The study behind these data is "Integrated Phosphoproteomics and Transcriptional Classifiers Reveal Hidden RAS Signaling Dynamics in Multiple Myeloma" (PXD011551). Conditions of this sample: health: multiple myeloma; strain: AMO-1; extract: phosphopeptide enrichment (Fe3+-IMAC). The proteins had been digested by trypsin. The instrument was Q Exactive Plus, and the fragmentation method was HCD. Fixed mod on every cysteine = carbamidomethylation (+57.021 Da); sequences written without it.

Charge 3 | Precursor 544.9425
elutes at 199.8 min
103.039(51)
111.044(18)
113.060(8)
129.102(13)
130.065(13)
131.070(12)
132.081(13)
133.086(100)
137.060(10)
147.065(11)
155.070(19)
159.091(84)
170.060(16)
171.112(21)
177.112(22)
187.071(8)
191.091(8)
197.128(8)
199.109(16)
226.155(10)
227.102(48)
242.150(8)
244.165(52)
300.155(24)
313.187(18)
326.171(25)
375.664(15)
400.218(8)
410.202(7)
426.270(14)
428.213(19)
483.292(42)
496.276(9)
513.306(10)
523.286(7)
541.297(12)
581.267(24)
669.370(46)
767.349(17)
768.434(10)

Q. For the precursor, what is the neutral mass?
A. Multiplying (m/z − 1.00728) by 3 gives a neutral mass of 1631.806 Da.

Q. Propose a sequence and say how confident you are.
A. IGELGAPEVWGLS[Phospho]PK
How sure: very strong, 99%
Alternative assignments: none

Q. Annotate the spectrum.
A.
129.10 → y1-H2O
159.09 → imm W
171.11 → b2
187.07 → int(GE)
199.11 → int(PE-CO)
226.16 → y2-H2O
227.10 → int(PE)
242.15 → y5-H3PO4²⁺
244.17 → y2
300.16 → b3
313.19 → y3-H3PO4
326.17 → int(PEV)
375.66 → y6-NH3²⁺
426.27 → y4-H3PO4
483.29 → y5-H3PO4
513.31 → a6
523.29 → b6-H2O
541.30 → b6
581.27 → y5
669.37 → y6-H3PO4
767.35 → y6
768.43 → y7-H3PO4

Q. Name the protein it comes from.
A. NF-kappa-B-activating protein (NKAP, Q8N5F7), residues 137 to 151.

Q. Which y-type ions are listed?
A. y2, y5 and y6.

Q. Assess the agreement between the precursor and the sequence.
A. Compared with the calculated m/z (544.9393), the error amounts to +5.9 ppm.